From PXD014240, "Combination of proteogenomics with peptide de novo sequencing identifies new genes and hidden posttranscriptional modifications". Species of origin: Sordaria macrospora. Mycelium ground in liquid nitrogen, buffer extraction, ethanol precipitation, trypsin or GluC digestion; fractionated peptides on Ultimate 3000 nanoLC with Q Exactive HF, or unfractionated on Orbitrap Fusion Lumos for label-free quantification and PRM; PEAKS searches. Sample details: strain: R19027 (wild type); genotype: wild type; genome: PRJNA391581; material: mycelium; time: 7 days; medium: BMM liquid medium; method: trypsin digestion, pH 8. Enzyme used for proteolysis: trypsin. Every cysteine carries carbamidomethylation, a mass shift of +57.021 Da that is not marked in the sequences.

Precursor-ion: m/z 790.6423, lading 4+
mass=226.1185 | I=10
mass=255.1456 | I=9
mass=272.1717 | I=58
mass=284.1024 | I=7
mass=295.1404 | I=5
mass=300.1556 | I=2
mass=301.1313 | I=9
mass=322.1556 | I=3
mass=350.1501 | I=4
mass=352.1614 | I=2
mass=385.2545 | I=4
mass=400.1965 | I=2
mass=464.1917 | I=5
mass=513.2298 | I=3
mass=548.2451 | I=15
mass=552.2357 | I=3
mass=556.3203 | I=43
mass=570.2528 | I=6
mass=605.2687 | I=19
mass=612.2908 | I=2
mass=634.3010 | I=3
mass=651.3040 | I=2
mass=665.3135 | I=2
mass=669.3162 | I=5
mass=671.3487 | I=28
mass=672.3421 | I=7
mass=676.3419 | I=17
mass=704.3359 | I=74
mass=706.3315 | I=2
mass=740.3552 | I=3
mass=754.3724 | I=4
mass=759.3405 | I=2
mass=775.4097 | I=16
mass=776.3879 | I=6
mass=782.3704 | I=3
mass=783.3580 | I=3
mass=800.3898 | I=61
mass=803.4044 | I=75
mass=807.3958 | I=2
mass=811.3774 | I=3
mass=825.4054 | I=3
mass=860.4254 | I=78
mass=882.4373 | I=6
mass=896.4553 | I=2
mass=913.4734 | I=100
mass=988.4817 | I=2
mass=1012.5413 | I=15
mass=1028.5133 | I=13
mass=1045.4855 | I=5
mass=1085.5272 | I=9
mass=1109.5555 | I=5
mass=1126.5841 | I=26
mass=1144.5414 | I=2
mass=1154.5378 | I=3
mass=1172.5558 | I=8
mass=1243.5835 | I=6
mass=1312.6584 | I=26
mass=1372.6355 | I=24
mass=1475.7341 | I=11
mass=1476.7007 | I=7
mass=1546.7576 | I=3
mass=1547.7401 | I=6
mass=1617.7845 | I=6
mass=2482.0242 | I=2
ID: REFDGVVGPAGSAEVAAAYWNVLEDGNIPR (99%)
Elemental formula: C140H211N39O45 | Precursor error: -0.6 ppm | Explained intensity: 88% | Protein match: Spermatogenesis-associated protein 20-like TRX domain-containing protein (SMACR_06007, A0A8S8ZDQ0) | Position in protein: 497-526
Ions assigned: 272.1717 is y2 | 385.2545 is y3 | 556.3203 is y5 | 671.3487 is y6 | 800.3898 is y7 | 913.4734 is y8 | 1012.5413 is y9 | 1126.5841 is y10 | 1312.6584 is y11 | 1475.7341 is y12 | 1546.7576 is y13 | 1617.7845 is y14 | 548.2451 is b4 | 605.2687 is b5 | 704.3359 is b6 | 803.4044 is b7 | 860.4254 is b8 | 1028.5133 is b10 | 1085.5272 is b11 | 1172.5558 is b12 | 1372.6355 is b14 | 807.3958 is b17++ | 255.1456 is y2-NH3 | 782.3704 is y7-H2O | 783.3580 is y7-NH3 | 896.4553 is y8-NH3 | 1109.5555 is y10-NH3 | 676.3419 is a6 | 775.4097 is a7 | 226.1185 is int GPA | 300.1556 is int AEV | 301.1313 is int WN | 322.1556 is int YW-CO | 350.1501 is int YW | 400.1965 is int WNV | 464.1917 is int YWN | 513.2298 is int PAGSAE